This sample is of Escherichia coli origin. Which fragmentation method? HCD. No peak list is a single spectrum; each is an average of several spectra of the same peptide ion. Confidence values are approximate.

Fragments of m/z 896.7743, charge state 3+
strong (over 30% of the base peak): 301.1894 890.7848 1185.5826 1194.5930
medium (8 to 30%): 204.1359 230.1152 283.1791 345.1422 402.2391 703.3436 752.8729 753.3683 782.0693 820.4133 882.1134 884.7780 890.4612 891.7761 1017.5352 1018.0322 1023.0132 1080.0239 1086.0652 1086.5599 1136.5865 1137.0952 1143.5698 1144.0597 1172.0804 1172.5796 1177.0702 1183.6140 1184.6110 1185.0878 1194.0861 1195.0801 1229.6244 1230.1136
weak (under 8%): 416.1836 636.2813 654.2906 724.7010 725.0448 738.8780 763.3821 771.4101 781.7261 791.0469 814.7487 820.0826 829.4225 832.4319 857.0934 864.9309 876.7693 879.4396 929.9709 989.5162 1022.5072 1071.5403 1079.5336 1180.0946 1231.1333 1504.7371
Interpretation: TQDATHGNSLSHRVPGSIGQ[+0.9840]NQTPGK - tentative / TQDATHGNSLSHRVPGSIGQNQ[+0.9840]TPGK - doubtful / TQDATHGNSLSHRVPGSIGQN[+0.9840]QTPGK - doubtful
These differ only in where the modification sits.
Protein: Large ribosomal subunit protein uL3 (rplC, P60438); Protein positions: 129-154
Fragment ions (top candidate): 301.1894 [y3], 890.7848 [precursor-H2O+++], 1185.5826 [b23-H2O++], 1194.5930 [b23++], 1195.0801 [b23++ isotope], 1018.0322 [y20++], 1086.5599 [y21++], 1230.1136 [y24++], 1144.0597 [b22++], 1137.0952 [y22++], 753.3683 [b14++ isotope], 1080.0239 [b21++], 820.4133 [y24+++], 204.1359 [y2], 1184.6110 [y12], 230.1152 [b2], 782.0693 [y23+++], 752.8729 [b14++], 402.2391 [y4], 703.3436 [b13++], 1023.0132 [b20++], 345.1422 [b3], 283.1791 [y3-H2O], 654.2906 [b6], 1504.7371 [b14], 636.2813 [b6-H2O], 832.4319 [y16++], 989.5162 [y19++], 929.9709 [b18++], 416.1836 [b4]